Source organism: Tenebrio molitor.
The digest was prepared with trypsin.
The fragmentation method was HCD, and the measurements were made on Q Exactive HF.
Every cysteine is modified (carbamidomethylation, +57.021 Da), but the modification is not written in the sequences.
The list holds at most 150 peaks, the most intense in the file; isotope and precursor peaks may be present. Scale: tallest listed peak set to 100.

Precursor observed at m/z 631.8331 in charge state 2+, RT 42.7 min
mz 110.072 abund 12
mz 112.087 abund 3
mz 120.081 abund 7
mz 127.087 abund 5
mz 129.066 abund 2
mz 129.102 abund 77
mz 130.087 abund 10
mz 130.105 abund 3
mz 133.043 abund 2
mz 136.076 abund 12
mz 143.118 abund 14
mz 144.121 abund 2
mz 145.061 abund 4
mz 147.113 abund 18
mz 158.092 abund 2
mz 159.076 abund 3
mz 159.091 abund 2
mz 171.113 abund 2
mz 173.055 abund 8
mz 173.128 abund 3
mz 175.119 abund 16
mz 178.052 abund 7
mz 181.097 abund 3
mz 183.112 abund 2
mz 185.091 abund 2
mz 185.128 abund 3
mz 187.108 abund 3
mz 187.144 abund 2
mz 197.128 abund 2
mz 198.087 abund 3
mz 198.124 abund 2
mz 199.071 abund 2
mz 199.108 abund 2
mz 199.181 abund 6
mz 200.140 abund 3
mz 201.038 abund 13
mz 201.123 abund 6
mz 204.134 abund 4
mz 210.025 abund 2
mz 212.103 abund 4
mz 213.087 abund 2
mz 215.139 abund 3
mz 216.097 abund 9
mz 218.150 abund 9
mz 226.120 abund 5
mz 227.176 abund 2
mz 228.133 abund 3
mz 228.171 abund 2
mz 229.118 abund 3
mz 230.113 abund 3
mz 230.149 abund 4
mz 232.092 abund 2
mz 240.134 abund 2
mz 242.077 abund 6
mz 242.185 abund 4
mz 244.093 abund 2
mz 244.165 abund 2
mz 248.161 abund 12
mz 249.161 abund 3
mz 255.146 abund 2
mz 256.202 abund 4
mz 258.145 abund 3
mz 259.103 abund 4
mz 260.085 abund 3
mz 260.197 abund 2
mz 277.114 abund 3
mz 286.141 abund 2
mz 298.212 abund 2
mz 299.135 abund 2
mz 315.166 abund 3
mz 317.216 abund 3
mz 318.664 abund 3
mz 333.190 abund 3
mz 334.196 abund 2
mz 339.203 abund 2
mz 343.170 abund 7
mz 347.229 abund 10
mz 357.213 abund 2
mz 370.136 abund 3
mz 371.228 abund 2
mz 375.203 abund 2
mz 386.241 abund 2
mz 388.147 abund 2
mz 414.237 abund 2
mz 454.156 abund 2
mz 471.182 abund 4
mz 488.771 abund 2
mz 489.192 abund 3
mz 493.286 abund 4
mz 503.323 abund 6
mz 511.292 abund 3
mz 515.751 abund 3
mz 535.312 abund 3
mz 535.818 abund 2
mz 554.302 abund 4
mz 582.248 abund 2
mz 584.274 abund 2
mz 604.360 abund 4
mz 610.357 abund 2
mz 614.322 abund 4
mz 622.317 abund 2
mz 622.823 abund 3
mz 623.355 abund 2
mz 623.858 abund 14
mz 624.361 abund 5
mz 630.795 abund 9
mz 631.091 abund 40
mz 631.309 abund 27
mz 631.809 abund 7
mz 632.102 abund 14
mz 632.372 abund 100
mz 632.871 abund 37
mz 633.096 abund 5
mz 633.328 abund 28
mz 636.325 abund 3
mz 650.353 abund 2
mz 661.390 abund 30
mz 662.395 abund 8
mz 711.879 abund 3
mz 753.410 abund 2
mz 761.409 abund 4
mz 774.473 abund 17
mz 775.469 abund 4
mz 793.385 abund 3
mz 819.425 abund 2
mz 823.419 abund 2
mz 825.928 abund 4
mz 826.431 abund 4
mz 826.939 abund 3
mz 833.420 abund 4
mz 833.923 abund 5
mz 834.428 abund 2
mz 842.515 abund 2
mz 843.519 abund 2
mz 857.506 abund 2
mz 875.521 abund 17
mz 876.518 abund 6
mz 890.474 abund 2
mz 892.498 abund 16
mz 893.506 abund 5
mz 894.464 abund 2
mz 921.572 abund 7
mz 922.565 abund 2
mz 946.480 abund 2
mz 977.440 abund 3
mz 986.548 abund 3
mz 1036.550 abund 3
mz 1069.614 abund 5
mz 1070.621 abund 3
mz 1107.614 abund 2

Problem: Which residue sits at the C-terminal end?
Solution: Lysine [K].

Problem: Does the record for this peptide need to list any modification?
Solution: No modification to report.

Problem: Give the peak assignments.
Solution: {"147.113": "y1", "248.161": "y2", "347.229": "y3", "503.323": "y5", "661.390": "y7", "774.473": "y8", "875.521": "y9", "173.055": "b2", "260.085": "b3", "388.147": "b4", "489.192": "b5", "129.102": "y1-H2O", "130.087": "y1-NH3", "230.149": "y2-H2O", "857.506": "y9-H2O", "986.548": "y10-NH3", "493.286": "y10-H2O^2", "242.077": "b3-H2O", "370.136": "b4-H2O", "471.182": "b5-H2O", "145.061": "a2", "232.092": "a3", "622.823": "prec-H2O^2", "198.087": "int GTG-H2O", "216.097": "int GTG", "240.134": "int TGV-H2O", "258.145": "int TGV", "315.166": "int GTGV", "357.213": "int TGVV", "130.105": "y1-H2O isotope", "662.395": "y7 isotope", "876.518": "y9 isotope"}

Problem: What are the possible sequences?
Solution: DGSQTLGTGVVTK (prob. 0.99)

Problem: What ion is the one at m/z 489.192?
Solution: m/z 489.192, ion b5, the first 5 residues (DGSQT), charge 1+.

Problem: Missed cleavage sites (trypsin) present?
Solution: There are none.

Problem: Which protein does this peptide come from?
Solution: protein-synthesizing GTPase (GEV33_002919, A0A8J6HSJ4), residues 427 to 439 (not unique: other genes encoding it, 1).